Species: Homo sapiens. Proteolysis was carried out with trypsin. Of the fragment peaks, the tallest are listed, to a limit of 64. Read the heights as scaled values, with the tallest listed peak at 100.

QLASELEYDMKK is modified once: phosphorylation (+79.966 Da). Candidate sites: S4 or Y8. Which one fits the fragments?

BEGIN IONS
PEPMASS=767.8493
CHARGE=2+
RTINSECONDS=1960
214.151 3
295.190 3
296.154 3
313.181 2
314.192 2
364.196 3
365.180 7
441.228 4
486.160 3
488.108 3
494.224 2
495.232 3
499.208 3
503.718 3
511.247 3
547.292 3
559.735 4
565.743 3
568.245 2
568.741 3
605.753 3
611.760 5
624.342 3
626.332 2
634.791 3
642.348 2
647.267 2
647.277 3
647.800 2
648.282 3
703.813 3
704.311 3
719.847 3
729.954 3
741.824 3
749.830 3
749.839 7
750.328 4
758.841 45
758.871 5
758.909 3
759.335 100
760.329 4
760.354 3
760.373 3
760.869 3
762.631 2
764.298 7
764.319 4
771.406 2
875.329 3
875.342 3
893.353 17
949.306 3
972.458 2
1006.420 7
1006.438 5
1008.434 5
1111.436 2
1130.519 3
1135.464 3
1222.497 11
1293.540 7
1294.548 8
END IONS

The modification is located at Y8, i.e. QLASELEY[Phospho]DMKK. When tested against y5 at 764.298, y6 at 893.353 and y7 at 1006.438, the placement at Y8 holds and the placement at S4 does not.

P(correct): 0.99
Explained peaks: 759.335 p-NH3^2 | 758.841 p-H2O^2 | 893.353 y6 | 1222.497 y9 | 1294.548 y10 iso1 | 1293.540 y10 | 764.298 y5 | 611.760 y9^2 | 1006.438 y7 | 559.735 y8-NH3^2 | 1135.464 y8 | 647.277 y10^2 | 214.151 a2 | 875.342 y6-H2O | 486.160 internal LEY[Phospho] | 511.247 b5-H2O | 488.108 internal EY[Phospho]D | 704.311 y11^2 iso1 | 568.741 y8^2 iso1 | 624.342 b6-H2O | 503.718 y7^2 | 703.813 y11^2 | 313.181 b3 | 568.245 y8^2 | 1111.436 b9-H2O | 642.348 b6